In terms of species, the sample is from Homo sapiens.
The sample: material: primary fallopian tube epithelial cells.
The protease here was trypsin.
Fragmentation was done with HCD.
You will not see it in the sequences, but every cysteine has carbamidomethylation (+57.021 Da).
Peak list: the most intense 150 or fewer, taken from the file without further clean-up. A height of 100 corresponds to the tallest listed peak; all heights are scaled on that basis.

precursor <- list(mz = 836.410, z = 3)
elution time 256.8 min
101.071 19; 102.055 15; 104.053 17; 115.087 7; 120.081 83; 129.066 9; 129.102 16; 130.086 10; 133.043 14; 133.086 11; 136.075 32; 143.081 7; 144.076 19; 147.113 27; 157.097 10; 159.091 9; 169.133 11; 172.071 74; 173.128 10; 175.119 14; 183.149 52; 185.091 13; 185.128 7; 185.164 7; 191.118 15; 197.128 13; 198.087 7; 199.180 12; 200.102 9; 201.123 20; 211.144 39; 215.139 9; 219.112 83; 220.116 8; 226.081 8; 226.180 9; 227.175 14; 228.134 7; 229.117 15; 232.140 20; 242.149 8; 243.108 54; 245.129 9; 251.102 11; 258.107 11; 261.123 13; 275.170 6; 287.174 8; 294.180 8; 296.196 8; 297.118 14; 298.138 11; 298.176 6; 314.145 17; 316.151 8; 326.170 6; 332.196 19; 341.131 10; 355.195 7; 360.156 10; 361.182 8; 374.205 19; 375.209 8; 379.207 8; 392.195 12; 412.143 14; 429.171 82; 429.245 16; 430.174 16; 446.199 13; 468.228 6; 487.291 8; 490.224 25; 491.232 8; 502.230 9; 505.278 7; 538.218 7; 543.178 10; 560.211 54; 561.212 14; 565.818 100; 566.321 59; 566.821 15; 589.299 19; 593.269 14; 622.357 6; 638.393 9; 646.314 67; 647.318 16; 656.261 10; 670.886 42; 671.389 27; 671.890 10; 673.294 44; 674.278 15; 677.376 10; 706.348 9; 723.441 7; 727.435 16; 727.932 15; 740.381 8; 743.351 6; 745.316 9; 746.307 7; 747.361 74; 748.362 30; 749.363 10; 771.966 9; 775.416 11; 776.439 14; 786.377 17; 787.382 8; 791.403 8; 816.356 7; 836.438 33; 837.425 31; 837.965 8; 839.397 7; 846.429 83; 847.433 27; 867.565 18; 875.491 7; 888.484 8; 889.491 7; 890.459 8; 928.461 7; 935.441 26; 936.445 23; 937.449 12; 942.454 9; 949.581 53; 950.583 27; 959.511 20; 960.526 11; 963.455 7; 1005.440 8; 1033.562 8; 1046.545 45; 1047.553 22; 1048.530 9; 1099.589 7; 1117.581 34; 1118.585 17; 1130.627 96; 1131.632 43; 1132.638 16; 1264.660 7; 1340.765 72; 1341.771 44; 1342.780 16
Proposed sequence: [Carbamyl]-QAADMILLDDNFASIVTGVEEGR
Probability correct: 99%
Intensity explained: 45% | Order taken from the database: L8-N11, G18-V19
Interpreted peaks:
101.071: imm Q
102.055: imm E
104.053: imm M
115.087: int. AA-CO
120.081: imm F
129.102: int. GV-CO
143.081: int. AA
144.076: a1
157.097: int. GV
172.071: b1
173.128: int. SI-CO
175.119: y1
191.118: int. FA-CO
199.180: int. IL-CO
201.123: int. SI
219.112: int. FA
220.116: int. FA iso1
226.081: b2-NH3
227.175: int. IL
229.117: int. LD
232.140: y2
243.108: b2
245.129: int. MI
258.107: int. AAD
297.118: b3-NH3
314.145: b3
360.156: int. DMI
361.182: y3
412.143: b4-NH3
429.171: b4
430.174: b4 iso1
490.224: y4
491.232: y4 iso1
560.211: b5
561.212: b5 iso1
646.314: y6
647.318: y6 iso1
673.294: b6
747.361: y7
748.362: y7 iso1
749.363: y7 iso2
786.377: b7
787.382: b7 iso1
846.429: y8
847.433: y8 iso1
959.511: y9
1046.545: y10
1047.553: y10 iso1
1117.581: y11
1118.585: y11 iso1
1264.660: y12